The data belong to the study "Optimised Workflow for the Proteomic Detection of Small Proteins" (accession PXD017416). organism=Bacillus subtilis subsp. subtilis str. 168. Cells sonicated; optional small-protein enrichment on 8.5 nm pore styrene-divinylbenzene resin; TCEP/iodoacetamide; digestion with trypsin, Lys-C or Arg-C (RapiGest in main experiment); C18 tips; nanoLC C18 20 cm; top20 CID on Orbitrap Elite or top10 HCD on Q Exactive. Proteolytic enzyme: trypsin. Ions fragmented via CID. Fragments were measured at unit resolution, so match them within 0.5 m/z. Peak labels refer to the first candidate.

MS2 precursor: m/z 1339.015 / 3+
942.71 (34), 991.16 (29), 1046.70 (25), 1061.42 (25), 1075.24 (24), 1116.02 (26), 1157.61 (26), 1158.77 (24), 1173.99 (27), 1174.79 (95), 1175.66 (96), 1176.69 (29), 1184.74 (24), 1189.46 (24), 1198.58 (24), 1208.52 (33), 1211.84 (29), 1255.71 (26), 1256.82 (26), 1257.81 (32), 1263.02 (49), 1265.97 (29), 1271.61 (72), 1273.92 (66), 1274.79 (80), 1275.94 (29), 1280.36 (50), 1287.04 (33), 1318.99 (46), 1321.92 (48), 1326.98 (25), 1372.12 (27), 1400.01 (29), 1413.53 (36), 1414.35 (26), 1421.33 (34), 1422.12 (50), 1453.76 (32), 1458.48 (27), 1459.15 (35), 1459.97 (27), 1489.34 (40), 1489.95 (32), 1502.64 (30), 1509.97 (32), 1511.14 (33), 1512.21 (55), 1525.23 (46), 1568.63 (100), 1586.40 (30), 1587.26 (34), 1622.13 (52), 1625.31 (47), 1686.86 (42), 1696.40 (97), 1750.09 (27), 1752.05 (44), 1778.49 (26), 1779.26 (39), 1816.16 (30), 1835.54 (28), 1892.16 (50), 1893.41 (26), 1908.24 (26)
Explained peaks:
1175.66: y11
1274.79: y12
1459.15: y14
1622.13: y15
1189.46: y22^2
1453.76: y26^2
1511.14: y27^2
1265.97: b14
1509.97: b16
991.16: b20^2
1326.98: b26-H2O^2
1176.69: y11 M+1
1275.94: y12 M+1
1459.97: y14 M+1
Matches:
#1 VIGVGGGGNNAVNRMIENEVQGVEYIAVNTDAQALN[Deamidated]LSK 0.10
#2 VIGVGGGGNNAVNRMIENEVQGVEYIAVNTDAQ[Deamidated]ALNLSK 0.10
#3 VIGVGGGGNNAVNRMIENEVQ[Deamidated]GVEYIAVNTDAQALNLSK 0.05
The peaks do not settle the modification site.
Neutral mass: 4014.023 Da